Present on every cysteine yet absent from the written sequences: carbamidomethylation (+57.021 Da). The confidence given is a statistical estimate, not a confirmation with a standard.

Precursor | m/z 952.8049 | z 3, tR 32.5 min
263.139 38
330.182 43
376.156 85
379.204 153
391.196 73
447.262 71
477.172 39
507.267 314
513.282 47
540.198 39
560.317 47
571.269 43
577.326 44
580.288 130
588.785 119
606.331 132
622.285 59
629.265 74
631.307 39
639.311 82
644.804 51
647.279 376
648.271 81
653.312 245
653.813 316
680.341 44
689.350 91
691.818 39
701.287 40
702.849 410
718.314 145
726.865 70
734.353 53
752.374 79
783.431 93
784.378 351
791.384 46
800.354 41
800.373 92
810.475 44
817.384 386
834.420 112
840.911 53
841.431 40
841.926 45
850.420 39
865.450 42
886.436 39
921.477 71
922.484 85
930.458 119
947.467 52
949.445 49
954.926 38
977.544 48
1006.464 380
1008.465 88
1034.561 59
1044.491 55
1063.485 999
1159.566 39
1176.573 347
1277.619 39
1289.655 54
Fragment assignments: {"int VY": 263.139, "y3+": 379.204, "b4+": 477.172, "y4+": 507.267, "y11-NH3++": 580.288, "y11++": 588.785, "y5+": 606.331, "b6-H2O+": 629.265, "b6+": 647.279, "b7-NH3+": 701.287, "b7+": 718.314, "y13++": 726.865, "b8-NH3+": 800.354, "b8+": 817.384, "y7+": 834.420, "y15-H2O++": 840.911, "y15-NH3++": 841.431, "y15-NH3++ 13C": 841.926, "b9+": 930.458, "y8+": 949.445, "y9+": 1006.464, "b10+": 1044.491, "y10+": 1063.485, "y11-NH3+": 1159.566, "y11+": 1176.573, "y12+": 1289.655}
Rank 1: M[Oxidation]SNQGIAVLNNFVYLIGGDNNVQGFR
Confidence in the match: 99%
Next best: none in contention
Formula: C125H194N36O39S | Precursor error: -3.4 ppm | Share of listed intensity explained: 57% | Protein: Kelch-like protein 22 (KLHL22, Q53GT1) | Taxon: Homo sapiens | Observed mass: 2855.393 Da

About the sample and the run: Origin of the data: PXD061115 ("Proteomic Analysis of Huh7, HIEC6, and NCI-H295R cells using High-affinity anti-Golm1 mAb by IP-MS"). The analysed material came from Homo sapiens. Recorded for this sample: strain: NCI-H295R; treatment: control IgG pull-down; extract: immunoprecipitation. The enzyme used for digestion was trypsin. Instrument = Bruker Daltonics timsTOF series.